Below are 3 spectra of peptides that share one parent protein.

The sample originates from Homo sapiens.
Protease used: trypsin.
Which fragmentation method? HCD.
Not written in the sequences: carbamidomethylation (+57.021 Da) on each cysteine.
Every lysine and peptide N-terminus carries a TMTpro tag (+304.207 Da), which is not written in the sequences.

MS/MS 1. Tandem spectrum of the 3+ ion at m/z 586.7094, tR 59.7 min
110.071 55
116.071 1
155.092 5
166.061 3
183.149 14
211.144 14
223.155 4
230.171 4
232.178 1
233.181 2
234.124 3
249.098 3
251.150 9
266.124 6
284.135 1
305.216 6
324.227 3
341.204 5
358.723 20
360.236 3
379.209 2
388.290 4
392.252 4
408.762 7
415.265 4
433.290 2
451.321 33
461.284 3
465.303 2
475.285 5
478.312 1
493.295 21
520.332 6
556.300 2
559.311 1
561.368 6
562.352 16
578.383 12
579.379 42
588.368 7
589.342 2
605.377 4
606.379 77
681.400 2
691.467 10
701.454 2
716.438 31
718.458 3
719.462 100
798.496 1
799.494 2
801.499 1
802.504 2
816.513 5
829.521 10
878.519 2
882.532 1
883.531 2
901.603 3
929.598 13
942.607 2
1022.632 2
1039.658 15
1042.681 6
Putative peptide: STLIPILHQK
Conf.: 99%
Next best: none found
Peak identities: {"imm H": 110.07, "IP-CO internal": 183.15, "IP internal": 211.14, "LH-CO internal": 223.16, "LH internal": 251.15, "HQ internal": 266.12, "whole tag": 305.22, "LIP internal": 324.23, "y3^2": 358.72, "LHQ internal": 379.21, "y4^2": 415.27, "y1": 451.32, "PILH internal": 461.28, "a2": 465.30, "b2-H2O": 475.29, "b2": 493.30, "y6^2": 520.33, "y2-H2O": 561.37, "y2-NH3": 562.35, "a3": 578.38, "y2": 579.38, "b3-H2O": 588.37, "PILHQ internal": 589.34, "b3": 606.38, "a4": 691.47, "b4-H2O": 701.45, "y3": 716.44, "b4": 719.46, "b5": 816.51, "y4": 829.52, "a6": 901.60, "b6": 929.60, "y5": 942.61, "y6-NH3": 1022.63, "y6": 1039.66, "b7": 1042.68}

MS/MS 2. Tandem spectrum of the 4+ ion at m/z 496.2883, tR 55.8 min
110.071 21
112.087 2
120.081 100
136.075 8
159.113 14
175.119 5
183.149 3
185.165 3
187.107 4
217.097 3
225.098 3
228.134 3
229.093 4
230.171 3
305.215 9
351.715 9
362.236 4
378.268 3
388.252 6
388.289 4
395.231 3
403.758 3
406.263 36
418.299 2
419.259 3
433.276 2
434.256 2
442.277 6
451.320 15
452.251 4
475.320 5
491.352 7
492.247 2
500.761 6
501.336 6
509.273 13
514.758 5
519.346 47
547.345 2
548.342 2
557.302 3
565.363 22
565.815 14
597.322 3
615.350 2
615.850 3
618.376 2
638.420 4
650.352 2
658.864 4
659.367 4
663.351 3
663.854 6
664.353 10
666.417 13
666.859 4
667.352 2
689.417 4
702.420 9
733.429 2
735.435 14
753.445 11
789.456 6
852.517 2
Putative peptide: TLFSVINNSHNK
Conf.: 99%
Next best: none found
Peak identities: {"imm H": 110.07, "imm F": 120.08, "SV-CO internal": 159.11, "SV internal": 187.11, "SH internal": 225.10, "IN internal": 228.13, "NN internal": 229.09, "whole tag": 305.22, "y3^2": 351.72, "a1": 378.27, "y4^2": 395.23, "b1": 406.26, "y1": 451.32, "y5^2": 452.25, "a2": 491.35, "y6-NH3^2": 500.76, "b2-H2O": 501.34, "y6^2": 509.27, "b2": 519.35, "y2-NH3": 548.34, "y7-NH3^2": 557.30, "y2": 565.36, "y7^2": 565.82, "y8^2": 615.35, "y8^2+i": 615.85, "a3": 638.42, "y9-NH3^2": 650.35, "y9^2": 658.86, "y9^2+i": 659.37, "b3": 666.42, "y3": 702.42, "b4-H2O": 735.44, "b4": 753.45, "y4": 789.46, "b5": 852.52}

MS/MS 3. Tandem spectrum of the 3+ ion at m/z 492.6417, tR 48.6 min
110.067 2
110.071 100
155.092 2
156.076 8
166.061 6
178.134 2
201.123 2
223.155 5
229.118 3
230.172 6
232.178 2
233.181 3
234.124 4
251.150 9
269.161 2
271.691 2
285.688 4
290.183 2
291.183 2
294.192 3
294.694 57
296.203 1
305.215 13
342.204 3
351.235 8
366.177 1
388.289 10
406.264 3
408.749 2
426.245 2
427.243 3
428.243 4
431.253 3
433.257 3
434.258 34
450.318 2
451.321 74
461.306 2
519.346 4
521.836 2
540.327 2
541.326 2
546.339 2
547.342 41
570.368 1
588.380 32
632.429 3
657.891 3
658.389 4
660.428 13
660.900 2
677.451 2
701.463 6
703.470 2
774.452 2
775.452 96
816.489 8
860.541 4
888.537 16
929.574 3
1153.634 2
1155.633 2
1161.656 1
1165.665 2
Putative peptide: ELLDLHK
Conf.: 99%
Next best: none found
Peak identities: {"imm H": 110.07, "LD-CO internal": 201.12, "LH-CO internal": 223.16, "LD internal": 229.12, "LH internal": 251.15, "y2^2": 294.69, "whole tag": 305.22, "LLD internal": 342.20, "y3^2": 351.24, "DLH internal": 366.18, "a1": 406.26, "y4^2": 408.75, "b1": 434.26, "y1": 451.32, "a2": 519.35, "y6^2": 521.84, "b2": 547.34, "y2-H2O": 570.37, "y2": 588.38, "a3": 632.43, "b3": 660.43, "y3": 701.46, "b4": 775.45, "y4": 816.49, "a5": 860.54, "b5": 888.54, "y5": 929.57}

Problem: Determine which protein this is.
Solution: Sister chromatid cohesion protein PDS5 homolog A (PDS5A, Q29RF7).

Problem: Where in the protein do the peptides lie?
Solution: TLFSVINNSHNK (170-181), ELLDLHK (518-524), STLIPILHQK (718-727).

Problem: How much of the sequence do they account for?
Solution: Coverage 2% (29/1337 residues).